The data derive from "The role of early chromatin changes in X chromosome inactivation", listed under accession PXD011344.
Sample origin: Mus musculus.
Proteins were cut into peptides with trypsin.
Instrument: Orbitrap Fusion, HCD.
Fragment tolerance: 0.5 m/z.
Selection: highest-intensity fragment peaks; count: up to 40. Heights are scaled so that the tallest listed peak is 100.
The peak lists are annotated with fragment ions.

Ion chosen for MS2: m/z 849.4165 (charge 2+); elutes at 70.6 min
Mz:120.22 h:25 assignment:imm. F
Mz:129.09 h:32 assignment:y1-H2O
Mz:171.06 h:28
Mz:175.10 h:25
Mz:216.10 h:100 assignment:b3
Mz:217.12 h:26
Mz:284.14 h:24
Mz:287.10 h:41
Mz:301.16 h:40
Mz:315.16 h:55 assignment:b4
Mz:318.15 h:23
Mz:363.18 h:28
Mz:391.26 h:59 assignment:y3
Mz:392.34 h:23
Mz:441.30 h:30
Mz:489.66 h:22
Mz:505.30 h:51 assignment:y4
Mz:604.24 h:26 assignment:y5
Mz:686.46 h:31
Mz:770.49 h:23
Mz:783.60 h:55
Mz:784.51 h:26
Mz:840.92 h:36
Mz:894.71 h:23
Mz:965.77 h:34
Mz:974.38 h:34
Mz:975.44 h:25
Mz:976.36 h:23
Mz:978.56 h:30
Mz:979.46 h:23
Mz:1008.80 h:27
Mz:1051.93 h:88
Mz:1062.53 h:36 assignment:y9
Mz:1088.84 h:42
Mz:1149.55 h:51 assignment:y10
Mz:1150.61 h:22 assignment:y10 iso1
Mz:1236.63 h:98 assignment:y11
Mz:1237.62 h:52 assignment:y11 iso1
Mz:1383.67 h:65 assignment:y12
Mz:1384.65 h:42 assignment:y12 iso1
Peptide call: SGAVFSSSQGWVNPFK
Certainty: confident
Modifications: none
Monoisotopic mass: 1696.8209 Da
Mass error: -1.5 ppm
Share of listed intensity explained: 46%
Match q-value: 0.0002
Protein: WD repeat and HMG-box DNA-binding protein 1 (Wdhd1, P59328)
Protein positions: 891-906
Protein's organism: Mus musculus